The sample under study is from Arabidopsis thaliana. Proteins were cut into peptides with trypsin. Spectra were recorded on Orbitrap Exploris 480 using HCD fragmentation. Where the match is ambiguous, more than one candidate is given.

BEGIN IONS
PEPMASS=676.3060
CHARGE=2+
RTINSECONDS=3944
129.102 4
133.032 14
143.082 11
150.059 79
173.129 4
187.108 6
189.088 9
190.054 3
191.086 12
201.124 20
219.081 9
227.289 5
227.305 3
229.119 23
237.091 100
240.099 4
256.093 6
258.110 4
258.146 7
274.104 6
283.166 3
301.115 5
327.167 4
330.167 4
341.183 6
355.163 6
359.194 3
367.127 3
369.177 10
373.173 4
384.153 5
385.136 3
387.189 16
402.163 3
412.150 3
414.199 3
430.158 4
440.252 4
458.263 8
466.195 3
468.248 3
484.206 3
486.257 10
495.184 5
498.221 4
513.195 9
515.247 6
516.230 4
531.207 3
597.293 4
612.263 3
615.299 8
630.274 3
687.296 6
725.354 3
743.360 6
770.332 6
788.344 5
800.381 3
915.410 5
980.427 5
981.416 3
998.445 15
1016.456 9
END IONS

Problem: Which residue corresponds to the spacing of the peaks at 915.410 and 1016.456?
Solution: The gap amounts to 101.046; the matching residue is threonine (T) at residue mass 101.048.

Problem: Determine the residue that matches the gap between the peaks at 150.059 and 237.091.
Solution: Here the gap is 87.032, a match for serine (S) with its residue mass of 87.032.

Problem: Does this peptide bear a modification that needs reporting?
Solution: No.

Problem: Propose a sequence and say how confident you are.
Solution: VETGVEQGDTVSM
Confidence: very strong

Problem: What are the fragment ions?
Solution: [(150.059, "y1"), (237.091, "y2"), (229.119, "b2"), (330.167, "b3"), (387.189, "b4"), (486.257, "b5"), (615.299, "b6"), (743.360, "b7"), (800.381, "b8"), (915.410, "b9"), (1016.456, "b10"), (219.081, "y2-H2O"), (369.177, "b4-H2O"), (468.248, "b5-H2O"), (597.293, "b6-H2O"), (725.354, "b7-H2O"), (998.445, "b10-H2O"), (201.124, "a2"), (359.194, "a4"), (458.263, "a5"), (187.108, "VS internal"), (240.099, "EQ-H2O internal"), (256.093, "GDT-H2O internal"), (258.110, "EQ internal"), (258.146, "TGV internal"), (274.104, "GDT internal"), (301.115, "QGD internal"), (373.173, "GDTV internal"), (402.163, "QGDT internal"), (414.199, "GVEQ internal"), (430.158, "EQGD internal")]

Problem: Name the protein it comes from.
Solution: Methylcrotonoyl-CoA carboxylase subunit alpha, mitochondrial (MCCA, Q42523), residues 406 to 418; number of other genes with the same peptide: 2.